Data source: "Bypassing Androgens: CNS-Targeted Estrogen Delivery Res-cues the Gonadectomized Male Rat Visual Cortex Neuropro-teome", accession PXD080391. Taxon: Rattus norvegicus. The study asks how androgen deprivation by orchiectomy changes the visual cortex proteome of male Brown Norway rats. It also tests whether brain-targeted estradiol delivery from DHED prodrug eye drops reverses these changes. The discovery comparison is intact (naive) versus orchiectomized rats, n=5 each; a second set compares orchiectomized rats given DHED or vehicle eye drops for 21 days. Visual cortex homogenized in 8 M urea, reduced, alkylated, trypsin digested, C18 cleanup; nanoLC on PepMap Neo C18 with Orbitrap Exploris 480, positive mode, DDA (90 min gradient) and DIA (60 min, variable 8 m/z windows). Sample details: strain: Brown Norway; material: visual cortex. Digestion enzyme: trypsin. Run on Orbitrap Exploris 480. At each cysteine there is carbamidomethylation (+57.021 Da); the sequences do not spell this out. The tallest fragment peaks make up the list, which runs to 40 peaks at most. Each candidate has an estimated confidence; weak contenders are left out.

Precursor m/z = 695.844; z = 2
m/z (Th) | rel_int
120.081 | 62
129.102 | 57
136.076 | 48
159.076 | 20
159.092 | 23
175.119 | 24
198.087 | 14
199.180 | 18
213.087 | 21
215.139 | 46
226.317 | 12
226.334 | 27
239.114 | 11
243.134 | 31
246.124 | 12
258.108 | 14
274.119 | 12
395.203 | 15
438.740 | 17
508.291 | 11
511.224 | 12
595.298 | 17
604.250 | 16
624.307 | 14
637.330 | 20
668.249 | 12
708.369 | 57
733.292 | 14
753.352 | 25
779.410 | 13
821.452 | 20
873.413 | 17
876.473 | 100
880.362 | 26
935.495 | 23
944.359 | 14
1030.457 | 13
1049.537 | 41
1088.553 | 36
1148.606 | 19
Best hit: ASGSPDPAISWFR (99%)
PTMs: none; Cleavages seen: 5 of 12; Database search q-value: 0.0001; Protein's organism: Rattus norvegicus; Residues whose order the peaks leave open: A1-S2, G3-S4, P5-D6, P7-I9, S10-F12
Peak labels:
- 175.119: y1
- 595.298: y4
- 876.473: y7
- 438.740: y7^2
- 1088.553: y9
- 159.076: b2
- 198.087: b3-H2O
- 120.081: F immonium
- 159.092: W immonium
Probable co-eluting peptide: ELVNNLAEIYGR/2 at m/z 695.87, with b2 243.134, y3 395.203, y4 508.291, y5 637.330, y6 708.369, y7 821.452, y8 935.495, y9 1049.537, y10 1148.606